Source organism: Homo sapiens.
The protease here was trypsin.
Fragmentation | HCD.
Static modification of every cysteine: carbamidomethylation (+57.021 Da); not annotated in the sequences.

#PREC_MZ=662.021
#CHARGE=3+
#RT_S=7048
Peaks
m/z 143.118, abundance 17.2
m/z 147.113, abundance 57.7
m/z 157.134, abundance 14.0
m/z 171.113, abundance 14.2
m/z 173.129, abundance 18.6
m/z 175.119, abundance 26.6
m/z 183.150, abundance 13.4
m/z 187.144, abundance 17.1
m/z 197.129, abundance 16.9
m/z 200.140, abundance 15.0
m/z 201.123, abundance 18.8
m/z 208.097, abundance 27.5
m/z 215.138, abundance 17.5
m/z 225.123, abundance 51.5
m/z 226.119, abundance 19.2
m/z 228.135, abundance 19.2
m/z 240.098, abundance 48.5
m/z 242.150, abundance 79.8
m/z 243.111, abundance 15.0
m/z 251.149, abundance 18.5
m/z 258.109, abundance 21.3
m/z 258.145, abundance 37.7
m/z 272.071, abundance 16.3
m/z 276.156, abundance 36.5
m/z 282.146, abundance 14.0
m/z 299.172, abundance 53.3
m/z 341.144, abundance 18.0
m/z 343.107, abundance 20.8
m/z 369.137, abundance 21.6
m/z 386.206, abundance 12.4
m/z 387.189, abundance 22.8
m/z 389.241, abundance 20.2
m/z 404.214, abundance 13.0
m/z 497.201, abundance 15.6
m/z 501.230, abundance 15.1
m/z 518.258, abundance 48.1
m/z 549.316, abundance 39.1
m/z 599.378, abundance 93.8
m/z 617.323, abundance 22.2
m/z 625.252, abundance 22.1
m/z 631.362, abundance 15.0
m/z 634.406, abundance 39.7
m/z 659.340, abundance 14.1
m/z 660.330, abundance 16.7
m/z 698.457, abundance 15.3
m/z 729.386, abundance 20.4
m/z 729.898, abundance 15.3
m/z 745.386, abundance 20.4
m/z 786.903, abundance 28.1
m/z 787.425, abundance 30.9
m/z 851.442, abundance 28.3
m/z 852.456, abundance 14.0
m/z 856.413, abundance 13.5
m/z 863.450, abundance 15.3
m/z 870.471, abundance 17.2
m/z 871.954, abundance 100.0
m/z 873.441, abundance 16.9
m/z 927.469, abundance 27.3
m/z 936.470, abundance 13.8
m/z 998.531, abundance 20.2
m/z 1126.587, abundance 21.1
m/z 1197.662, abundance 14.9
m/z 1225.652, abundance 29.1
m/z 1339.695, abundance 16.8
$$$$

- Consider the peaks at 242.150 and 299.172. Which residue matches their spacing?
  For a gap of 57.022, the match is glycine (G), with residue mass 57.021.

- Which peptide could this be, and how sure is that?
  LQGIDLDRTVQQVNQEK
Assignment confidence: secure

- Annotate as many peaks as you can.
  871.954 y15++, 242.150 b2+, 147.113 y1+, 299.172 b3+, 225.123 b2-NH3+, 240.098 int(QE-H2O), 518.258 y4+, 258.145 y2-H2O+, 276.156 y2+, 786.903 y13++, 927.469 y16-NH3++, 387.189 y3-NH3+, 617.323 y5+, 258.109 int(QE), 745.386 y6+, 729.386 y12++, 228.135 int(VQ), 201.123 int(TV), 173.129 int(TV-CO), 143.118 int(GI-CO), 873.441 y7+, 863.450 y15-NH3++, 501.230 y4-NH3+, 243.111 int(NQ), 200.140 int(VQ-CO), 171.113 int(GI), 282.146 b3-NH3+, 856.413 y7-NH3+, 404.214 y3+, 386.206 y3-H2O+

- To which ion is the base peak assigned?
  m/z 871.954 is due to y15++, that is, the last 15 residues (GIDLDRTVQQVNQEK), charge 2+.

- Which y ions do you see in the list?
  y1, y2, y3, y4, y5, y6, y7, y12, y13 and y15.

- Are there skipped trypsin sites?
  Yes, 1; the enzyme did not cut after R8.

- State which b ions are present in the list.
  b2 and b3.